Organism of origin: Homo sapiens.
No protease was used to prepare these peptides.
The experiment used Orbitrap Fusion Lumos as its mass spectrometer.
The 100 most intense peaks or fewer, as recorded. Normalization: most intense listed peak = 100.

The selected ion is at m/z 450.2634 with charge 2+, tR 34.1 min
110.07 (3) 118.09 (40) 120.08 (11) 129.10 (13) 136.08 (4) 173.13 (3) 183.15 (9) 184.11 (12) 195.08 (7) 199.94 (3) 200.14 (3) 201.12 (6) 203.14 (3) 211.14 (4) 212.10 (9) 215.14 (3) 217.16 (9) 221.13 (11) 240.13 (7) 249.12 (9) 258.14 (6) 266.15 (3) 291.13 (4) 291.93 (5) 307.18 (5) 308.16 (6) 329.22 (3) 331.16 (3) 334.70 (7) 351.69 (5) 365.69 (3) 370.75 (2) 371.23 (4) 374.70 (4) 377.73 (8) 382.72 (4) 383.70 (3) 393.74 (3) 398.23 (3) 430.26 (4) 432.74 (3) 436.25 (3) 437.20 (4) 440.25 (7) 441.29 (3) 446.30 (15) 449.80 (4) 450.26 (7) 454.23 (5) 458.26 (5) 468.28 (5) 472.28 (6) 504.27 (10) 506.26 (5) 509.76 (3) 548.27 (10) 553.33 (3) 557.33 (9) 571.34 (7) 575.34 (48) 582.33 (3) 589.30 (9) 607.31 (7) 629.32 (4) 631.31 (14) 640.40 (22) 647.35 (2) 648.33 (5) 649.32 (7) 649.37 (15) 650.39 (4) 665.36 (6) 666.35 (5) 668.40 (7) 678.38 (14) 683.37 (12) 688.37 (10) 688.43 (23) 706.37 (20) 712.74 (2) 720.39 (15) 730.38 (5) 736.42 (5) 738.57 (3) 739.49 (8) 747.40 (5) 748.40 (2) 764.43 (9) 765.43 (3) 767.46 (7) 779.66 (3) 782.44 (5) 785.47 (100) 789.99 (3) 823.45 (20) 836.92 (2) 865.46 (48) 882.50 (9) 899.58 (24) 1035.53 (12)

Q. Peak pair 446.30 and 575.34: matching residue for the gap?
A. Subtraction gives 129.04, which matches the residue mass of glutamate (E) (129.04).

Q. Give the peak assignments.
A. 118.09 -> y1+ +V, 217.16 -> y2+ +V, 446.30 -> y4+ +KT, 575.34 -> y5+ +E, 688.43 -> y6+ +L, 785.47 -> y7+ +P, 212.10 -> b2+ +NP, 454.23 -> b4+ +LE, 582.33 -> b5+ +K, 683.37 -> b6+ +T, 782.44 -> b7+ +V, 215.14 -> y4-NH3++, 557.33 -> y5-H2O+, 767.46 -> y7-H2O+, 195.08 -> b2-NH3+, 307.18 -> b3-H2O+, 308.16 -> b3-NH3+, 437.20 -> b4-NH3+, 665.36 -> b6-H2O+, 666.35 -> b6-NH3+, 764.43 -> b7-H2O+, 382.72 -> b7-H2O++, 184.11 -> a2+, 450.26 -> parent++, 329.22 -> internal KTV, 371.23 -> internal LEK, 458.26 -> internal EKTV, 468.28 -> internal PLEK, 472.28 -> internal LEKT, 668.40 -> internal PLEKTV, 765.43 -> b7-H2O+ iso1

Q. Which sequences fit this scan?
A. NPLEKTVV
Probability: 99%

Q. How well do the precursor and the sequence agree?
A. Expected m/z 450.2635; deviation -0.2 ppm.

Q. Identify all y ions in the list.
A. y1, y2, y4, y5, y6 and y7.